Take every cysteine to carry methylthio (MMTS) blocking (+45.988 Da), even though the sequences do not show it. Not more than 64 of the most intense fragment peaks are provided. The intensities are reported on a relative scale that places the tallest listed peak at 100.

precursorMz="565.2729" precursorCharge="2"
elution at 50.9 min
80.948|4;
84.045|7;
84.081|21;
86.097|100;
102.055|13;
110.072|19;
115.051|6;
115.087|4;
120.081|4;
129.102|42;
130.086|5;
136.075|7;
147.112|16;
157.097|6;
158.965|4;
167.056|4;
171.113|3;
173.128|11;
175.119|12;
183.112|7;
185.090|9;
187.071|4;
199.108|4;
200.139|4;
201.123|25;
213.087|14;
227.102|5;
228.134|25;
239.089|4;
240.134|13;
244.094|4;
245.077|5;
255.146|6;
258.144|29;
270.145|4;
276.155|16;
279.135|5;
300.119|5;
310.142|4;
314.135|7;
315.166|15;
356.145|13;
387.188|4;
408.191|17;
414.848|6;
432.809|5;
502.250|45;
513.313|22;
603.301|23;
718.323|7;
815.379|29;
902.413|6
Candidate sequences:
- GGLSPDTPEEK - 99%
Modified residues: none | Precursor mass error: +1.2 ppm | Backbone bonds with an ion: 8 of 10 | Protein match: Heterogeneous nuclear ribonucleoprotein D0 (HNRNPD, Q14103) | Measured neutral mass: 1128.531 Da
Fragment assignments:
80.948|4 <none>;
84.045|7 <E-H2O immonium>;
84.081|21 <K-NH3 immonium>;
86.097|100 <L/I immonium>;
102.055|13 <E immonium>;
110.072|19 <none>;
115.051|6 <b2>;
115.087|4 <none>;
120.081|4 <none>;
129.102|42 <y1-H2O>;
130.086|5 <y1-NH3>;
136.075|7 <none>;
147.112|16 <y1>;
157.097|6 <none>;
158.965|4 <none>;
167.056|4 <none>;
171.113|3 <int. GL>;
173.128|11 <int. LS-CO>;
175.119|12 <none>;
183.112|7 <int. LS-H2O>;
185.090|9 <none>;
187.071|4 <none>;
199.108|4 <int. TP>;
200.139|4 <a3>;
201.123|25 <int. LS>;
213.087|14 <int. PD>;
227.102|5 <int. PE>;
228.134|25 <b3>;
239.089|4 <none>;
240.134|13 <none>;
244.094|4 <none>;
245.077|5 <none>;
255.146|6 <none>;
258.144|29 <y2-H2O>;
270.145|4 <none>;
276.155|16 <y2>;
279.135|5 <none>;
300.119|5 <int. SPD>;
310.142|4 <none>;
314.135|7 <int. PDT>;
315.166|15 <b4>;
356.145|13 <int. PEE>;
387.188|4 <y3-H2O>;
408.191|17 <y7++>;
414.848|6 <none>;
432.809|5 <none>;
502.250|45 <y4>;
513.313|22 <none>;
603.301|23 <y5>;
718.323|7 <y6>;
815.379|29 <y7>;
902.413|6 <y8>

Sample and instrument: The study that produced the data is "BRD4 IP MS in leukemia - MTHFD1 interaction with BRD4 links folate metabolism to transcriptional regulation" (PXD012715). Species of origin: Homo sapiens. Sample details: material: nuclear extract of leukemia cells; treatment: anti-BRD4 pull-down; extract: BRD4 immunopurification, on-bead digest. The proteins underwent trypsin digestion. Run on Q Exactive, fragmented with HCD.